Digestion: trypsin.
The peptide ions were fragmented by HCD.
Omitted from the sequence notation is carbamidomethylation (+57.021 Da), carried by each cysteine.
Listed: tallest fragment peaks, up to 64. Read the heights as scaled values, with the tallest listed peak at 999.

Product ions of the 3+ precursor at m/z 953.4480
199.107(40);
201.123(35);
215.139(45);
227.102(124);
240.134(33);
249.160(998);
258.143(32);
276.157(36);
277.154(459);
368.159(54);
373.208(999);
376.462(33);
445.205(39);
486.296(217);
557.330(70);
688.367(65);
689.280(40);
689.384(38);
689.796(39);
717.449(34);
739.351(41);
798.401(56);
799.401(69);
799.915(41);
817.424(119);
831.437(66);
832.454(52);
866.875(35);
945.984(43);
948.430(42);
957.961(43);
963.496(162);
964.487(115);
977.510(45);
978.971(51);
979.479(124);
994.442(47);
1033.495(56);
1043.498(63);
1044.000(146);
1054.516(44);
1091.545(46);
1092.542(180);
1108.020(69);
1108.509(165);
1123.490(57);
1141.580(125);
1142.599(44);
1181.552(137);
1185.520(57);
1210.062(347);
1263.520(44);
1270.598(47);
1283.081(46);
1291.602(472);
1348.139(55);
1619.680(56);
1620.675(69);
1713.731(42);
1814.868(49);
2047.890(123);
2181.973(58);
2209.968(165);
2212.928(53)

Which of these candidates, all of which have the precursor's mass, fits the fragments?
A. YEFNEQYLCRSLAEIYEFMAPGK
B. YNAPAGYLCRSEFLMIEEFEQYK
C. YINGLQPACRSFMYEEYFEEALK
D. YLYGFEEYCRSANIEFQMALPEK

YLYGFEEYCRSANIEFQMALPEK, labeled D. Counting the matched b and y ions gives 2 for A, 1 for B, 3 for C and 17 for D.

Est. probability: 99%
Annotation: 373.208 -> y3, 249.160 -> a2, 1291.602 -> y21++, 277.154 -> b2, 1210.062 -> y20++, 486.296 -> y4, 1092.542 -> y9, 963.496 -> y8, 1044.000 -> y17++ isotope, 1181.552 -> y19++, 227.102 -> int PE, 817.424 -> y14++, 557.330 -> y5, 799.401 -> y7-NH3, 1108.020 -> y18++, 688.367 -> y6, 1043.498 -> y17++, 1348.139 -> y22++, 368.159 -> int YGF, 978.971 -> y16++, 1283.081 -> b21-H2O++, 948.430 -> b15++, 199.107 -> int PE-CO, 276.157 -> y2, 258.143 -> y2-H2O